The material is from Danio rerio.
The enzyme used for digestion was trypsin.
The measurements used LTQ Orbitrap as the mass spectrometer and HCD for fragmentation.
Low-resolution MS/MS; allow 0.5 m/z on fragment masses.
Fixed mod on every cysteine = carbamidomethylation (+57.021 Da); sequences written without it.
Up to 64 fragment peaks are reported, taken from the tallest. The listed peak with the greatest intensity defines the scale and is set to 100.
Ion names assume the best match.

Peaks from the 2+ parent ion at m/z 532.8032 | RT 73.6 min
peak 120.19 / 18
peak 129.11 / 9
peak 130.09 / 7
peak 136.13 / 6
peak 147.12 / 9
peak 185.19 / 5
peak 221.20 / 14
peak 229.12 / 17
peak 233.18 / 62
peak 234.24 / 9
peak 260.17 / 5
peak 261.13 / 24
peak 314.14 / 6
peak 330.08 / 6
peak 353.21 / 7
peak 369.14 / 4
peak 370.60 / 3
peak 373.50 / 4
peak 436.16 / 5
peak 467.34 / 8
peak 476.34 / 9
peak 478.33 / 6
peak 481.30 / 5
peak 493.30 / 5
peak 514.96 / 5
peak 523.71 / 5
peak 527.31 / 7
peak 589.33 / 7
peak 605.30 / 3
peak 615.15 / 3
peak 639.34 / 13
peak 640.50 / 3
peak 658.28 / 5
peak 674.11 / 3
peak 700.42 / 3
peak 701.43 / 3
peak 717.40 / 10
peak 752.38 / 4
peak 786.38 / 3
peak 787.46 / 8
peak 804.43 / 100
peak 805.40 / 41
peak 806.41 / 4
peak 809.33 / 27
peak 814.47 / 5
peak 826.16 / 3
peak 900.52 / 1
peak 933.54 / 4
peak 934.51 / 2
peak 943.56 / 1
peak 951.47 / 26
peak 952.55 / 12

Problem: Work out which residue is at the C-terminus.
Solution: Lysine [K].

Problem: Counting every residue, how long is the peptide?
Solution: 9 residues in total.

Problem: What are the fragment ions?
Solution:
120.19	imm(F)
129.11	y1-H2O
147.12	y1
233.18	a2
260.17	y2
261.13	b2
330.08	b3-H2O
467.34	y8-H2O 2+
476.34	y8 2+ or b4
589.33	y5
700.42	y6-NH3
717.40	y6
786.38	y7-H2O
787.46	b7-H2O or y7-NH3
804.43	y7
900.52	b8-H2O
933.54	y8-H2O
951.47	y8
952.55	y8 M+1

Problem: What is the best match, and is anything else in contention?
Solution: LFSQDTLLK [99%]

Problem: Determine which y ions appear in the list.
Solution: y1, y2, y5, y6, y7 and y8.